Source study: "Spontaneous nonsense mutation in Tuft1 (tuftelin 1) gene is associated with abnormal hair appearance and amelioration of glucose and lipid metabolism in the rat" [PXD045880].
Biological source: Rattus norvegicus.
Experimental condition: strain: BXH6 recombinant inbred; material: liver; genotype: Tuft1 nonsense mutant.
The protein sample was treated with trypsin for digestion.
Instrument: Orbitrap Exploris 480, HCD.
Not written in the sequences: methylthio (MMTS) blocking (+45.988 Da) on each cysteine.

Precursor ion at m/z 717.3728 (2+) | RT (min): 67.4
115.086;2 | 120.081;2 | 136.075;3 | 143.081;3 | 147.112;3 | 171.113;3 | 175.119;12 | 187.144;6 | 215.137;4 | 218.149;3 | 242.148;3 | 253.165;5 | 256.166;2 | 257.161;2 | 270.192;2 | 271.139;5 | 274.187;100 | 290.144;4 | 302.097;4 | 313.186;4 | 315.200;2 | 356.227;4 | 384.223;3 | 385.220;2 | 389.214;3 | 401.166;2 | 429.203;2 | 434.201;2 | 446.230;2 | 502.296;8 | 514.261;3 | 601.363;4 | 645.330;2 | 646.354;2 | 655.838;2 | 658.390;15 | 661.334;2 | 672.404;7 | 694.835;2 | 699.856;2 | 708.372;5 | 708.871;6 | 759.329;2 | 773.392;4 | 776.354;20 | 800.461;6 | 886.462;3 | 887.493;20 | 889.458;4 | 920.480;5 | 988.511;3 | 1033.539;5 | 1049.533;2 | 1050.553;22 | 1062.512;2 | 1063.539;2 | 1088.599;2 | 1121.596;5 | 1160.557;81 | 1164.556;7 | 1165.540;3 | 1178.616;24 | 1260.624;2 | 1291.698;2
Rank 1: LRDEFDIVGDVR
Probability correct: 0.99
Formula: C62H100N18O21 | Precursor mass error: +0.0 ppm | Intensity explained: 59% | Backbone bonds with an ion: 9 of 11 | Protein's organism: Rattus norvegicus | Observed mass: 1432.731 Da | Residues whose order the peaks leave open: L1-R2, I7-V8
Annotation: [(120.08, "Imm-F"), (175.12, "y1"), (253.17, "b2-NH3"), (257.16, "y2-NH3"), (270.19, "b2"), (274.19, "y2"), (385.22, "b3"), (389.21, "y3"), (429.20, "y4-NH3"), (446.23, "y4"), (514.26, "b4"), (658.39, "y6"), (661.33, "b5"), (708.37, "precursor-H2O++"), (708.87, "precursor-NH3++"), (759.33, "b6-NH3"), (776.35, "b6"), (920.48, "y8"), (988.51, "b8"), (1049.53, "y9"), (1160.56, "b10"), (1164.56, "y10")]